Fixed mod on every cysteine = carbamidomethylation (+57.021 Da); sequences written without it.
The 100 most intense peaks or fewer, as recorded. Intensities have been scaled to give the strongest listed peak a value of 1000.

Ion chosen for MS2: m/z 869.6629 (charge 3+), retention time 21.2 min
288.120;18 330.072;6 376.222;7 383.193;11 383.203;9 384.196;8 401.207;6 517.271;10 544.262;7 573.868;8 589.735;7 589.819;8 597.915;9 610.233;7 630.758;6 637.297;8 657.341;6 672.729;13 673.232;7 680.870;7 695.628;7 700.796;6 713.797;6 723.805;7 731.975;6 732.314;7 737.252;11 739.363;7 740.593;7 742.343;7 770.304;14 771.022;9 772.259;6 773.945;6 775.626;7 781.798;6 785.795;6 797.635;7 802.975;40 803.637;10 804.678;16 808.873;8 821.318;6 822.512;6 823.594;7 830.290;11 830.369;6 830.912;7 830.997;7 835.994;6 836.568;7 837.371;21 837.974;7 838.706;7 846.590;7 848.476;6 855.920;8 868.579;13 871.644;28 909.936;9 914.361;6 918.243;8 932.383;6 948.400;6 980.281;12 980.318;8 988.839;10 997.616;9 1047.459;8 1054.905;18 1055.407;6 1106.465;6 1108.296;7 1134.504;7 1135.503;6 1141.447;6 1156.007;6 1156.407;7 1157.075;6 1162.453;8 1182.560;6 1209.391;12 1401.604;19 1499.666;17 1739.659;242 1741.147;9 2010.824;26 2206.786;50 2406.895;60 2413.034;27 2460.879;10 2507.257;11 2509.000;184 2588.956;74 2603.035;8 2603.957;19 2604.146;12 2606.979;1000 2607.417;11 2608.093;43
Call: AESIS(ph)S(ph)DEEVHESVDSDNQQNK, 0.60; or AESISSDEEVHES(ph)VDS(ph)DNQQNK, 0.05; or AESISS(ph)DEEVHES(ph)VDSDNQQNK, 0.05; or AESIS(ph)SDEEVHES(ph)VDSDNQQNK, 0.05; or another sequence or form, 0.25
Fragment annotation for the first candidate: 517.27 is y4, 948.40 is y8, 1047.46 is y9, 1134.50 is y10, 700.80 is y12^2, 1499.67 is y13, 2206.79 is y18, 2406.90 is y20, 802.98 is y20^3, 288.12 is b3, 401.21 is b4, 1108.30 is b9, 672.73 is b11^2, 737.25 is b12^2, 830.29 is b14^2, 988.84 is b17^2, 2460.88 is b21, 1054.91 is y18-H3PO4^2, 383.19 is b4-H2O, 2606.98 is parent, 673.23 is b11^2 iso1, 1055.41 is y18-H3PO4^2 iso1, 1135.50 is y10 iso1

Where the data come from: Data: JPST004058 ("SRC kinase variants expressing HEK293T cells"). organism=Homo sapiens. The sample: strain: HEK293T; material: cell lysate; extract: TiO2 phosphopeptide enrichment; genotype: GFP only (control). Proteins were cut into peptides with trypsin.